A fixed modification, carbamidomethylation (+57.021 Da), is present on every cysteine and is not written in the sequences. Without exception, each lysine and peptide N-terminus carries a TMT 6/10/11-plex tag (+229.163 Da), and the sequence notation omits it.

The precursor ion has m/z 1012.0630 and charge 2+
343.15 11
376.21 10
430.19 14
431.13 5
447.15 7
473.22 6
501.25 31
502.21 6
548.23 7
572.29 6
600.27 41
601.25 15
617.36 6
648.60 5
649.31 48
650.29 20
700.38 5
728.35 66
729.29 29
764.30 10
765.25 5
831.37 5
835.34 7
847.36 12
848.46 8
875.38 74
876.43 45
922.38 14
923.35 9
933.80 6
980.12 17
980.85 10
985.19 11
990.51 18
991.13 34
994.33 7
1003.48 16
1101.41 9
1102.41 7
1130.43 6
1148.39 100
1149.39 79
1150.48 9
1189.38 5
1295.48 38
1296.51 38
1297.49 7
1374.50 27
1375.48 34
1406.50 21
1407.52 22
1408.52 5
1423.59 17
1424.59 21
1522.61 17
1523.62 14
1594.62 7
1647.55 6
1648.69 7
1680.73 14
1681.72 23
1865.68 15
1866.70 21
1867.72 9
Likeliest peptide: ISAVQFPESADTTAK
Reliability: 99%
Modified residues: only the fixed ones | Formula: C84[13C]8H149N19[15N]2O29 | Calculated mass: 2022.1039 Da | Error: +3.7 ppm | Protein match: cGMP-inhibited 3',5'-cyclic phosphodiesterase 3A (PDE3A, Q14432) | Residues: 542-556 | Measured neutral mass: 2022.111 Da | Order taken from the database: P7-E8
What each peak is: b1 at 343.15, y1 at 376.21, b2 at 430.19, b2 M+1 at 431.13, y2 at 447.15, a3 at 473.22, b3 at 501.25, b3 M+1 at 502.21, y3 at 548.23, a4 at 572.29, b4 at 600.27, b4 M+1 at 601.25, y4 at 649.31, y4 M+1 at 650.29, a5 at 700.38, b5 at 728.35, b5 M+1 at 729.29, y5 at 764.30, y5 M+1 at 765.25, y6 at 835.34, a6 at 847.36, b6 at 875.38, b6 M+1 at 876.43, y7 at 922.38, y7 M+1 at 923.35, b8 at 1101.41, b8 M+1 at 1102.41, y9-H2O at 1130.43, y9 at 1148.39, y9 M+1 at 1149.39, y10 at 1295.48, y10 M+1 at 1296.51, b11 at 1374.50, y11-NH3 at 1406.50, y11-NH3 M+1 at 1407.52, y11 at 1423.59, y12 at 1522.61, y12 M+1 at 1523.62, y14 at 1680.73

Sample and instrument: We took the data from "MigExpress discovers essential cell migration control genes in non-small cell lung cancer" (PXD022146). Source species: Homo sapiens. Recorded for this sample: material: cultured cells (cell lysate); medium: RPMI with 10% FBS. The proteins were cleaved with trypsin. Fragmentation: CID; instrument: Orbitrap Fusion Lumos. Fragment m/z values are accurate only to about 0.5.